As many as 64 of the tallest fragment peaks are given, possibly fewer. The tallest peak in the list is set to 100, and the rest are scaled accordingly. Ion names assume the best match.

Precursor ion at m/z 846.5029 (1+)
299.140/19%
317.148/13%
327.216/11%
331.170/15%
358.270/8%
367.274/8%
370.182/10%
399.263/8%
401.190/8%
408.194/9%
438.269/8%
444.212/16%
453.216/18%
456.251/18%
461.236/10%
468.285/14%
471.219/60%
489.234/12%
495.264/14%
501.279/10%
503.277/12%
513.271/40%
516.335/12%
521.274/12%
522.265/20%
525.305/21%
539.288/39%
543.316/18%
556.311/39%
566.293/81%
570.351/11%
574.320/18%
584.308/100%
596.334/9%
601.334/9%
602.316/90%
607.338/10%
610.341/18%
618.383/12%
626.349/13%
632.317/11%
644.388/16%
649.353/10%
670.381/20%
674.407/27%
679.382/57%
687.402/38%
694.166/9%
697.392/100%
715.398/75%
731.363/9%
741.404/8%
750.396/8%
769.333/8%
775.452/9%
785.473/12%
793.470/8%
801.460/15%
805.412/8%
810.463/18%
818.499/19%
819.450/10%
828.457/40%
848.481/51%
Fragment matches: 358.27: y3, 516.34: y5, 674.41: y7, 775.45: y8, 331.17: b4, 489.23: b6, 602.32: b7, 715.40: b8, 370.18: b5-H2O, 471.22: b6-H2O, 584.31: b7-H2O, 697.39: b8-H2O, 461.24: a6, 574.32: a7, 687.40: a8, 317.15: internal TGTG
Best hit: ATGTGTLLL (moderate); else ATGTGTLLI (very low); else TAGGTTLIL (very low)
Neutral mass: 845.496 Da

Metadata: The sample comes from Homo sapiens. The study asks how interferon-alpha changes the HLA class I peptide repertoire presented by pancreatic beta cells, relevant to type 1 diabetes. This dataset holds the validation arm: HLA-I-bound peptides eluted from untreated primary human islet preparations from two non-diabetic donors, each injected twice. Digestion protocol: none (no protease). Instrument | timsTOF SCP.